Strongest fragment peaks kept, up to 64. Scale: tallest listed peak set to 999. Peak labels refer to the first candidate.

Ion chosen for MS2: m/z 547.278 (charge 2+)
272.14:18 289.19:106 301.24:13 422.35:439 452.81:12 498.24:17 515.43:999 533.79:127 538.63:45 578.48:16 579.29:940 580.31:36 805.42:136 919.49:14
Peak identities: y2-NH3 272.14, y2 289.19, b1 301.24, y4-NH3 498.24, y4 515.43, b3 579.29, b3 M+1 580.31, b5 805.42, b6 919.49
Leading candidate: (tmt)-AYDPENR
Confidence: confident
Theoretical neutral mass: 1092.5403 Da | Intensity explained: 78% | Cleavages seen: 4 of 6 | Observed mass: 1092.541 Da | Order not shown by the fragments: Y2-D3, P4-E5

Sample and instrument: The origin of the sample is Homo sapiens. The protein sample was treated with trypsin for digestion. Note that the data were acquired on Orbitrap Fusion Lumos with CID fragmentation. Expect fragment mass errors of up to 0.5 m/z.